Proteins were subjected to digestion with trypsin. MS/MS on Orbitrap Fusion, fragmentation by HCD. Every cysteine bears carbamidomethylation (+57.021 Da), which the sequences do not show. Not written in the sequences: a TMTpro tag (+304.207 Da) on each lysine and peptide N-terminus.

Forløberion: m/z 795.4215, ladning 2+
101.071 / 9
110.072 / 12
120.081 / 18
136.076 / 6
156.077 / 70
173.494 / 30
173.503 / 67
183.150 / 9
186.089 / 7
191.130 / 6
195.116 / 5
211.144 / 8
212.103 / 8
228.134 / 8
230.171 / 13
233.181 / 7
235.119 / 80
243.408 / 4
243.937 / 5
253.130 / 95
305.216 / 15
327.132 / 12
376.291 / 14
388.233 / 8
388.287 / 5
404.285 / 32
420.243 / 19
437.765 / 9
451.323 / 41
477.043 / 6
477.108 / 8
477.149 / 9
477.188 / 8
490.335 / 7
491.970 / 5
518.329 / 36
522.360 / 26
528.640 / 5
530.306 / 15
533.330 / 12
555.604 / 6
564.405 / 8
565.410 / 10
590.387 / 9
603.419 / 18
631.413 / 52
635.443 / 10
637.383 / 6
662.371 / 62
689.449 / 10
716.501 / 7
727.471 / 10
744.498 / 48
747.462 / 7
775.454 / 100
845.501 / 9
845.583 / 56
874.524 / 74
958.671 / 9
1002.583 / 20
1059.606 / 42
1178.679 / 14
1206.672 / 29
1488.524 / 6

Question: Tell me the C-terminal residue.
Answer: Histidine, written H.

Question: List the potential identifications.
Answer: DLELVQGFMPH
Estimated probability: 0.99

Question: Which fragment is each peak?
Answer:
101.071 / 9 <immonium Q>
110.072 / 12 <immonium H>
120.081 / 18 <immonium F>
136.076 / 6 <n/a>
156.077 / 70 <y1>
173.494 / 30 <n/a>
173.503 / 67 <n/a>
183.150 / 9 <n/a>
186.089 / 7 <internal QG>
191.130 / 6 <n/a>
195.116 / 5 <n/a>
211.144 / 8 <n/a>
212.103 / 8 <n/a>
228.134 / 8 <internal VQ>
230.171 / 13 <n/a>
233.181 / 7 <n/a>
235.119 / 80 <y2-H2O>
243.408 / 4 <n/a>
243.937 / 5 <n/a>
253.130 / 95 <y2>
305.216 / 15 <cleaved tag>
327.132 / 12 <n/a>
376.291 / 14 <n/a>
388.233 / 8 <n/a>
388.287 / 5 <n/a>
404.285 / 32 <n/a>
420.243 / 19 <b1>
437.765 / 9 <n/a>
451.323 / 41 <n/a>
477.043 / 6 <n/a>
477.108 / 8 <n/a>
477.149 / 9 <n/a>
477.188 / 8 <n/a>
490.335 / 7 <n/a>
491.970 / 5 <n/a>
518.329 / 36 <n/a>
522.360 / 26 <n/a>
528.640 / 5 <n/a>
530.306 / 15 <n/a>
533.330 / 12 <b2>
555.604 / 6 <n/a>
564.405 / 8 <n/a>
565.410 / 10 <n/a>
590.387 / 9 <n/a>
603.419 / 18 <n/a>
631.413 / 52 <n/a>
635.443 / 10 <n/a>
637.383 / 6 <n/a>
662.371 / 62 <b3>
689.449 / 10 <n/a>
716.501 / 7 <n/a>
727.471 / 10 <n/a>
744.498 / 48 <n/a>
747.462 / 7 <a4>
775.454 / 100 <b4>
845.501 / 9 <n/a>
845.583 / 56 <n/a>
874.524 / 74 <b5>
958.671 / 9 <n/a>
1002.583 / 20 <b6>
1059.606 / 42 <b7>
1178.679 / 14 <a8>
1206.672 / 29 <b8>
1488.524 / 6 <n/a>

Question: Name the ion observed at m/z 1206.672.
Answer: Ion: b8. m/z: 1206.672. Corresponds to the first 8 residues (DLELVQGF), charge 1+.